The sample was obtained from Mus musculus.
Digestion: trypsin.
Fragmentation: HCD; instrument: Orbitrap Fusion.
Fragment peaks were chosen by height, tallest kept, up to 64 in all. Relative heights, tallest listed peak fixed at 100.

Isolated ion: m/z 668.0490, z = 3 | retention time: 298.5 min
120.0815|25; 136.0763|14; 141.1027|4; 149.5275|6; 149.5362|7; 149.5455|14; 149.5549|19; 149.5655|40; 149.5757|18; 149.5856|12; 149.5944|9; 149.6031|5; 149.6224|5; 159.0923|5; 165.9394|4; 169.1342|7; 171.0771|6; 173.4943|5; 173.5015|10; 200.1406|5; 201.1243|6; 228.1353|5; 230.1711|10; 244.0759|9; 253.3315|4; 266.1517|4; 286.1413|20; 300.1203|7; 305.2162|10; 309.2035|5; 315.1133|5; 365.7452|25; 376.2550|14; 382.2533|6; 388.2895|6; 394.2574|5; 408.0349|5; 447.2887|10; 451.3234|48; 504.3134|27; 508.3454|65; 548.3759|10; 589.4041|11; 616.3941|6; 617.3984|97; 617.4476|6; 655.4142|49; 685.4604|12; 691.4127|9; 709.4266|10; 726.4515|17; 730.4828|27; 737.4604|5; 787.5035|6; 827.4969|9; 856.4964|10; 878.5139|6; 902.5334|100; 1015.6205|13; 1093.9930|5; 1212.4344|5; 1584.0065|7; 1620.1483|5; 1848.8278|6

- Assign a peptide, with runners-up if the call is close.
  [TMTpro]-AAGLIGDLC[Carbamidomethyl]TAFGK[TMTpro] - confident

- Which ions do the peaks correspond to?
  imm F: 120.0815
internal IGD: 286.1413
intact tag: 305.2162
b1: 376.2550
b2: 447.2887
y1: 451.3234
b3: 504.3134
y2: 508.3454
a4: 589.4041
b4: 617.3984
y3: 655.4142
y4-17: 709.4266
y4: 726.4515
b5: 730.4828
b6: 787.5035
y5: 827.4969
b7: 902.5334
b8: 1015.6205

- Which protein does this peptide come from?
  Importin subunit beta-1 (Kpnb1, P70168), residues 818 to 831.

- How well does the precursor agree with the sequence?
  The m/z calculates to 668.0478, so the error is +1.9 ppm.